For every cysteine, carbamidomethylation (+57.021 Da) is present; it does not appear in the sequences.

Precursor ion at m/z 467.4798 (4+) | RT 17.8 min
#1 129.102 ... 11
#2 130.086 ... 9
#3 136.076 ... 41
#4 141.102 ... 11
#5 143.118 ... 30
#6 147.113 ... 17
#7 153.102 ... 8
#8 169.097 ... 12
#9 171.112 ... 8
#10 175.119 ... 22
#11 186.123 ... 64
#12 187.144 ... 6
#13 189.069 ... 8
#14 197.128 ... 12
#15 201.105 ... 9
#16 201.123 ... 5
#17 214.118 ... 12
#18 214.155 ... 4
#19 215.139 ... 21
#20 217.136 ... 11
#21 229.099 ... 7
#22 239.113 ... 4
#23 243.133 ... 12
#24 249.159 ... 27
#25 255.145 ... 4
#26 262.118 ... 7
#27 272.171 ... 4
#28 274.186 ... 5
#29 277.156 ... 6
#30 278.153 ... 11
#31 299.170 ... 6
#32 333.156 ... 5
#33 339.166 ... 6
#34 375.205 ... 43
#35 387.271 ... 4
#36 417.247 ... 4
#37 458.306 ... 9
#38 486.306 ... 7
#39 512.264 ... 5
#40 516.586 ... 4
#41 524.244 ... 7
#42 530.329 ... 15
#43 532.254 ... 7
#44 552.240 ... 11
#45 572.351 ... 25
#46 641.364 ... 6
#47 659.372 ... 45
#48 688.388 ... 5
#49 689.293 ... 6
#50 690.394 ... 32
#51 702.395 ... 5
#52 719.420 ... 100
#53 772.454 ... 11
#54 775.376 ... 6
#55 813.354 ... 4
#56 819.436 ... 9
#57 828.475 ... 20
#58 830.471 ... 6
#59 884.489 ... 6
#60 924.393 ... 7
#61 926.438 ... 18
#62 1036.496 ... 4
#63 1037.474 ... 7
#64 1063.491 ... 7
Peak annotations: 147.113: y1, 278.153: y2, 375.205: y3, 512.264: y4, 926.438: y8, 1063.491: y9, 532.254: y9(2+), 189.069: b2, 129.102: y1-18, 130.086: y1-17
Suggested sequence: MGLQINFHGDELHPMK
Estimated probability: 0.90
Molecular formula: C82H127N23O23S2 | Taxon: Mus musculus | Observed mass: 1865.890 Da

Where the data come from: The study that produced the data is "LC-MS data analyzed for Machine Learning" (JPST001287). Sample origin: Mus musculus. The protein sample was treated with trypsin for digestion. Mass spectrometer used: Q Exactive.